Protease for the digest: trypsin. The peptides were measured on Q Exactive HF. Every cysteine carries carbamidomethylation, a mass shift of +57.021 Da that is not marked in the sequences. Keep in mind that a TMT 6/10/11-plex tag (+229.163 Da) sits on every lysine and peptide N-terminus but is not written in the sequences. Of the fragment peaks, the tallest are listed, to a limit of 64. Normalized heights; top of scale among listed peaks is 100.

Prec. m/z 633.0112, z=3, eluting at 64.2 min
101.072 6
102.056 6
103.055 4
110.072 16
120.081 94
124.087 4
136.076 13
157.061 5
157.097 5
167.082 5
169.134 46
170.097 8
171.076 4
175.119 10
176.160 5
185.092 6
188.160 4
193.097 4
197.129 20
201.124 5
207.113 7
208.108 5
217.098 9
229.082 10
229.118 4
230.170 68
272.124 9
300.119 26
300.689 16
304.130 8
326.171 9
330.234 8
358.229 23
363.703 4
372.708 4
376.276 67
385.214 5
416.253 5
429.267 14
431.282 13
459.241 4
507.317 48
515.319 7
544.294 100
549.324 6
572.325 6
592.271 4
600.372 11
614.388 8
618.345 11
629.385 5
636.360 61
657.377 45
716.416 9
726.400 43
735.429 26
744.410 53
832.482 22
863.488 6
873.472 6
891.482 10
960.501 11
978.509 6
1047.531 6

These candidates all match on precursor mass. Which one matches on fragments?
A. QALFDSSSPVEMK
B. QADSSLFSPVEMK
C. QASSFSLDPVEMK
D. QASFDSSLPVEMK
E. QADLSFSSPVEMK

Option: E; peptide: QADLSFSSPVEMK. b and y ions matched in the spectrum: 9 for A, 9 for B, 7 for C, 7 for D and 12 for E.

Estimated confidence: 99%
Peaks accounted for:
376.276 y(1)
507.317 y(2)
636.360 y(3)
735.429 y(4)
832.482 y(5)
358.229 b(1)
429.267 b(2)
544.294 b(3)
657.377 b(4)
744.410 b(5)
891.482 b(6)
978.509 b(7)
618.345 y(3)-H2O
726.400 b(5)-H2O
873.472 b(6)-H2O
960.501 b(7)-H2O
1047.531 b(8)-H2O
330.234 a(1)
629.385 a(4)
716.416 a(5)
863.488 a(6)
157.097 internal SP-CO
167.082 internal SP-H2O
169.134 internal PV-CO
185.092 internal SP
197.129 internal PV
201.124 internal LS
229.118 internal DL
272.124 internal SSP
326.171 internal PVE
101.072 imm. Q
102.056 imm. E
120.081 imm. F
230.170 whole tag